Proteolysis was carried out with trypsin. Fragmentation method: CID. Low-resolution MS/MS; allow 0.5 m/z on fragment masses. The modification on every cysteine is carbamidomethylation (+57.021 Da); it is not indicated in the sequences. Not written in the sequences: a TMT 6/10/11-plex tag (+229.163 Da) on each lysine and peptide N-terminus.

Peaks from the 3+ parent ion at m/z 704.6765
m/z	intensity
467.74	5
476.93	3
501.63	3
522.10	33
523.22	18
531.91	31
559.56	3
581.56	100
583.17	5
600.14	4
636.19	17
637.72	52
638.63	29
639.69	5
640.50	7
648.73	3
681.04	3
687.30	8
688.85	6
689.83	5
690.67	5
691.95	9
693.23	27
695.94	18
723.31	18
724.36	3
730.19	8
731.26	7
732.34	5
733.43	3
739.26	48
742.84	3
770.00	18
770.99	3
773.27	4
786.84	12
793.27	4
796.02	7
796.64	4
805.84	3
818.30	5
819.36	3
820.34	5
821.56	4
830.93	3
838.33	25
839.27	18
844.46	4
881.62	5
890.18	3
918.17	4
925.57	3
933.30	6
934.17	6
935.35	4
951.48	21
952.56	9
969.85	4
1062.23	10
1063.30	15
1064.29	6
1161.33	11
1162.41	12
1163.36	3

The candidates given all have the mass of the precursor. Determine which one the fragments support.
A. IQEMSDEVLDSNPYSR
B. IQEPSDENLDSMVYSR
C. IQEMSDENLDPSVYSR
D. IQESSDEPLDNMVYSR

Result: A, IQEMSDEVLDSNPYSR.

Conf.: 0.99
Matched peaks:
522.10 → y4
531.91 → b7++
581.56 → b8++
600.14 → b3
636.19 → y5
637.72 → b9++
723.31 → y6
724.36 → y6 iso1
739.26 → b11++
786.84 → b12-H2O++
818.30 → b5
819.36 → b5 iso1
838.33 → y7
951.48 → y8
952.56 → y8 iso1
1062.23 → b7
1161.33 → b8
1162.41 → y10-NH3
1163.36 → y10-NH3 iso1